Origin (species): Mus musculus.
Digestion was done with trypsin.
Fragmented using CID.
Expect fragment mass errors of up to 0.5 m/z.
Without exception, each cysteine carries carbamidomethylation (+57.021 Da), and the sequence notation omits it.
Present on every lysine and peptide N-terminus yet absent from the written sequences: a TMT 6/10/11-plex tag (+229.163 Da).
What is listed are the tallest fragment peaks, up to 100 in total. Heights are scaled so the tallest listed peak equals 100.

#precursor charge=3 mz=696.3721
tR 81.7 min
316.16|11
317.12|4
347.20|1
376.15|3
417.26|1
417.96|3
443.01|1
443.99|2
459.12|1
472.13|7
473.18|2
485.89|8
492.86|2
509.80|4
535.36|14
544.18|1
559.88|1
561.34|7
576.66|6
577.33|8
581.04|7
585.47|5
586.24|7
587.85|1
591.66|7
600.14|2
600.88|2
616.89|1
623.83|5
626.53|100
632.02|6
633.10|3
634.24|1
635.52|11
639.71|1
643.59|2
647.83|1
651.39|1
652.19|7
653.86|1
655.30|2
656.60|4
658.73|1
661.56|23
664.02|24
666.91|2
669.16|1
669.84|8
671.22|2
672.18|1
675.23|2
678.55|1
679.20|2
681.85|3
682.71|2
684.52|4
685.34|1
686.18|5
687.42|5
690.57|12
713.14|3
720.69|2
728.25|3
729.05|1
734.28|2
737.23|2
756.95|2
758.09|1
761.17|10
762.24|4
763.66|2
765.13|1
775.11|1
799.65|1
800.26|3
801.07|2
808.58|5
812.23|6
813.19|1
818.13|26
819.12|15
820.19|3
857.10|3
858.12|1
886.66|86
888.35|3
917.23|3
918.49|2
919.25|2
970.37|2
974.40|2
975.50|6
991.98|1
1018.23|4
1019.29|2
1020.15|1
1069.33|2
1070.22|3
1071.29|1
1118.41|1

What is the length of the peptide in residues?
Its length is 17 residues.

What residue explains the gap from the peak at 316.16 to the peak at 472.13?
The two peaks differ by 155.97; this matches arginine (R), residue mass 156.10.

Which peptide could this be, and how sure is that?
DVQIGDIVTVGECRPLS
Estimated probability: 99%

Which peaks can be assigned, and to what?
y3 = 316.16; y4 = 472.13; y4+i = 473.18; b7(2+) = 485.89; y9(2+) = 509.80; b8(2+) = 535.36; b10-H2O(2+) = 626.53; y5 = 632.02; y5+i = 633.10; b10(2+) = 635.52; b11(2+) = 664.02; parent-H2O(3+) = 690.57; b12(2+) = 728.25; y6 = 761.17; y6+i = 762.24; y7-H2O = 800.26; y7-H2O+i = 801.07; y7 = 818.13; y7+i = 819.12; b14(2+) = 886.66; y8 = 917.23; y9 = 1018.23; y9+i = 1019.29; b8 = 1069.33

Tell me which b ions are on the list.
b7, b8, b10, b11, b12 and b14.

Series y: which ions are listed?
y3, y4, y5, y6, y7, y8 and y9.

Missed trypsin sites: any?
Zero.